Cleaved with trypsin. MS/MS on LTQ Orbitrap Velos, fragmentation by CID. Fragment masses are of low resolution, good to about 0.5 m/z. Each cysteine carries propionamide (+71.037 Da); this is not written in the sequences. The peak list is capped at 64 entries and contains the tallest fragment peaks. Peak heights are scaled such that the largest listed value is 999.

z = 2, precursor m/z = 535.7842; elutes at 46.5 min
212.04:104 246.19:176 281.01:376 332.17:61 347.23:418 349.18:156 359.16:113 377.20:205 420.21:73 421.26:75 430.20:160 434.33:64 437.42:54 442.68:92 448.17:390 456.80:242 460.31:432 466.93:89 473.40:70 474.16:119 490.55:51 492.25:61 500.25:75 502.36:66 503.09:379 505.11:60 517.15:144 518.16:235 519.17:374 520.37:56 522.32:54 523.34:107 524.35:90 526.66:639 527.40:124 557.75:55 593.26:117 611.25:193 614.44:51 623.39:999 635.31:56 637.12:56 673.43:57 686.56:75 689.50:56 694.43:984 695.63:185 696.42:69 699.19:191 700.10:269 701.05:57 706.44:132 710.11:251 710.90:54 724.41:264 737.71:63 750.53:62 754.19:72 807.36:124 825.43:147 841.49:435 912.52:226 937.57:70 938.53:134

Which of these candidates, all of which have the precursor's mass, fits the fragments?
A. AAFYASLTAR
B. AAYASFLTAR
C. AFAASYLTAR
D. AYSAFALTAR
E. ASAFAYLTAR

Option: E; peptide: ASAFAYLTAR. Matched ions (b and y): 8 for A, 9 for B, 10 for C, 7 for D and 15 for E.

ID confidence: 0.99
Fragment assignments: 623.39 [y5], 694.43 [y6], 526.66 [prec-H2O++], 841.49 [y7], 460.31 [y4], 347.23 [y3], 448.17 [b5], 724.41 [b7], 456.80 [y8++], 912.52 [y8], 377.20 [b4], 611.25 [b6], 695.63 [y6 isotope], 246.19 [y2], 430.20 [b5-H2O], 349.18 [a4], 825.43 [b8], 706.44 [b7-H2O], 807.36 [b8-H2O], 593.26 [b6-H2O], 359.16 [b4-H2O], 212.04 [b3-H2O], 500.25 [y9++], 421.26 [y7++], 420.21 [a5]